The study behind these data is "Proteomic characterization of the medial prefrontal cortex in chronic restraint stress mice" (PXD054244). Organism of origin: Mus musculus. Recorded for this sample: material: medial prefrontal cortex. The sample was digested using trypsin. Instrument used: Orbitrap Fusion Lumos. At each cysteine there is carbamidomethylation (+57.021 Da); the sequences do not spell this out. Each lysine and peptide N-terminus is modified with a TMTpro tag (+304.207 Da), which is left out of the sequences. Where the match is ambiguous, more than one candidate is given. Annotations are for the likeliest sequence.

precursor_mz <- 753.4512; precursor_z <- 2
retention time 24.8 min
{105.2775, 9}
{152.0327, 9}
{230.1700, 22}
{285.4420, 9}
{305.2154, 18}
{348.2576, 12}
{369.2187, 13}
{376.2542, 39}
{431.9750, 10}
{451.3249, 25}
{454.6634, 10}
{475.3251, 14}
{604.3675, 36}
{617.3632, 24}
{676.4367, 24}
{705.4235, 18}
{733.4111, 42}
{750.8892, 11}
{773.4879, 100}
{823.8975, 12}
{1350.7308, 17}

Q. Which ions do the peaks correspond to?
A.
  451.32 y1 +K
  676.44 y3 +PQ
  773.49 y4 +P
  376.25 b1 +A
  475.33 b2 +V
  604.37 b3 +E
  733.41 b4 +E
  348.26 a1
  305.22 tag ion

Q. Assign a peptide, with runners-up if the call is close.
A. AVEEPPQK (almost certain)

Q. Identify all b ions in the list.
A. b1, b2, b3 and b4.

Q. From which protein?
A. 17S U2 SnRNP complex component HTATSF1 (Htatsf1, Q8BGC0), residues 97 to 104.

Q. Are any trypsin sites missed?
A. No missed sites.